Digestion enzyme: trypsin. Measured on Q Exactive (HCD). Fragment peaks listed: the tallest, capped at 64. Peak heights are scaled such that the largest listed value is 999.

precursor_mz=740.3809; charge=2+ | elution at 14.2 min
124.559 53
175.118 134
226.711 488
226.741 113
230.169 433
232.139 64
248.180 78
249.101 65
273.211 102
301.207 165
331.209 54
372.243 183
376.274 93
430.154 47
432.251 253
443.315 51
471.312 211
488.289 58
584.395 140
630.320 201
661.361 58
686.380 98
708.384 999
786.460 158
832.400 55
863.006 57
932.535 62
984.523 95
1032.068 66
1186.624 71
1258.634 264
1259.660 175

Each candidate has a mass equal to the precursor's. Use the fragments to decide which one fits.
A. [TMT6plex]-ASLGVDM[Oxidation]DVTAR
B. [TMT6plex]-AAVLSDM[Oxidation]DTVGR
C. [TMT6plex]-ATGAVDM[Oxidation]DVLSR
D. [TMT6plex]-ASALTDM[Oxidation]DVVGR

B
Count of matched b and y ions: 2 for A, 9 for B, 2 for C and 4 for D.

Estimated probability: 0.99
Labelled peaks: 175.118 y1 | 230.169 cleaved tag | 232.139 y2 | 273.211 a1 | 301.207 b1 | 331.209 y3 | 372.243 b2 | 432.251 y4 | 443.315 a3 | 471.312 b3 | 584.395 b4 | 630.320 y6-CH4SO | 708.384 parent-CH4SO++ | 786.460 b6 | 984.523 b8-CH4SO